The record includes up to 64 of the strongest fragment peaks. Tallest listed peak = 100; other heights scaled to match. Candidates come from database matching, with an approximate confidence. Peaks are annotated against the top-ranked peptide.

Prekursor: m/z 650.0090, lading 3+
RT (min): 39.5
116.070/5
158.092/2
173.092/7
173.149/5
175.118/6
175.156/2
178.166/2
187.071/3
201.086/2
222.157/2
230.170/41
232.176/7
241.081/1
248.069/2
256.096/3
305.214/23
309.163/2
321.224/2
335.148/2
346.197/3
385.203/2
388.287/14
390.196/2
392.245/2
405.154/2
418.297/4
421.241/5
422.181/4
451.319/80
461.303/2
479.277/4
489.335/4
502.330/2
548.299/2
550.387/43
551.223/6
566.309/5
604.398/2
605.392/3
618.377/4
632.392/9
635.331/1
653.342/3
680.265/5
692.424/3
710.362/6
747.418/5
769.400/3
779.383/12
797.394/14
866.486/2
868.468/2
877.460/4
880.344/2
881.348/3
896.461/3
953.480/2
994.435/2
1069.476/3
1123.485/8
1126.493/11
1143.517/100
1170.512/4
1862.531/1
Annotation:
y1: 116.070
y2: 173.092
whole tag: 305.214
b1: 392.245
b2: 479.277
b3-H2O: 548.299
b3: 566.309
y3: 605.392
b4-H2O: 635.331
b4: 653.342
y4: 692.424
b5: 710.362
a6: 769.400
b6-H2O: 779.383
b6: 797.394
y6: 866.486
a7: 868.468
b7: 896.461
b8: 953.480
Hits:
1) (tmtpro)-SSSSGSVGESSSK(tmtpro)GP	90%
Mods: a TMTpro tag on the N-terminus and a TMTpro tag on K13; Calculated monoisotopic mass: 1947.0042 Da; Share of listed intensity explained: 19%; Bond coverage: 13 of 14; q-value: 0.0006; Protein match: Keratin, type I cytoskeletal 10 (KRT10, P13645); Cleavage: one end was not made by the enzyme; Order taken from the database: none

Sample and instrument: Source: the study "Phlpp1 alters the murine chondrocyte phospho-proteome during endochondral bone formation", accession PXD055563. The material is from Mus musculus. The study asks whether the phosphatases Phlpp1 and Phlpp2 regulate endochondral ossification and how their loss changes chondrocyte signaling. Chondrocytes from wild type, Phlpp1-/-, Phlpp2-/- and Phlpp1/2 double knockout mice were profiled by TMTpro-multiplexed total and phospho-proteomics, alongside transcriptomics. Digestion was done with trypsin. Spectrometer: Orbitrap Fusion Lumos.